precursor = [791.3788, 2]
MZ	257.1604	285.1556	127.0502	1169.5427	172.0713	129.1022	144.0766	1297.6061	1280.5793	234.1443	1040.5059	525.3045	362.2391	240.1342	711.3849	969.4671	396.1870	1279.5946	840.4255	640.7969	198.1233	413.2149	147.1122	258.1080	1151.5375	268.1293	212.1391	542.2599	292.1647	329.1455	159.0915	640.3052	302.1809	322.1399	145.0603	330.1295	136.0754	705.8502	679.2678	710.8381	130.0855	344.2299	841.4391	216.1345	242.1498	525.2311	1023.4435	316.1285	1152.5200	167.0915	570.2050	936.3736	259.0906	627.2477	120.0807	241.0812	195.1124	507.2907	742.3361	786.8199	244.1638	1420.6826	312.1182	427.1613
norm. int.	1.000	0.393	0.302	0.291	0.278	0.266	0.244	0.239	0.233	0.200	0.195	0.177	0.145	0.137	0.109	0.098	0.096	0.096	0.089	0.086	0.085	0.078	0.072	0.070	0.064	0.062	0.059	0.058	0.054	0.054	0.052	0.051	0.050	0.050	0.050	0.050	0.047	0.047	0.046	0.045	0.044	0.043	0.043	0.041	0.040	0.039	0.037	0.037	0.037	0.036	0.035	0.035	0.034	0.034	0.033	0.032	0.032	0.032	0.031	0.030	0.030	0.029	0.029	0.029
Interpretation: (cam)-NLQEAEEWYKSK
Confidence in the match: 0.75
Alternatives: none found
Precursor neutral mass: 1580.743 Da
Fragment ions: 129.1022: y(1)-H2O | 130.0855: y(1)-NH3 | 136.0754: imm Y | 144.0766: a(1) | 147.1122: y(1) | 159.0915: imm W | 172.0713: b(1) | 216.1345: y(2)-H2O | 234.1443: y(2) | 241.0812: EE-H2O internal | 242.1498: LQ internal | 257.1604: a(2) | 258.1080: QE internal | 259.0906: EE internal | 268.1293: b(2)-NH3 | 285.1556: b(2) | 292.1647: YK internal | 312.1182: EAE-H2O internal | 316.1285: EW internal | 329.1455: QEA internal | 330.1295: EAE internal | 344.2299: y(3)-H2O | 362.2391: y(3) | 396.1870: b(3)-NH3 | 413.2149: b(3) | 507.2907: y(4)-H2O | 525.2311: b(4)-NH3 | 525.3045: y(4) | 542.2599: b(4) | 640.3052: y(10)-H2O²⁺ | 640.7969: y(10)-NH3²⁺ | 705.8502: y(11)²⁺ | 711.3849: y(5) | 742.3361: b(6) | 840.4255: y(6) | 969.4671: y(7) | 1040.5059: y(8) | 1151.5375: y(9)-H2O | 1152.5200: y(9)-NH3 | 1169.5427: y(9) | 1279.5946: y(10)-H2O | 1280.5793: y(10)-NH3 | 1297.6061: y(10)

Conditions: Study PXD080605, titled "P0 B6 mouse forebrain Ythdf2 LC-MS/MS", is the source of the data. The material is from Mus musculus. Sample details: strain: C57BL/6; material: forebrain; time: postnatal day 0; genotype: wild type; treatment: Ythdf2 antibody pull-down; extract: co-immunoprecipitation, in-gel digest. Cleavage enzyme: trypsin. Fragmentation: HCD; instrument: Q Exactive Plus.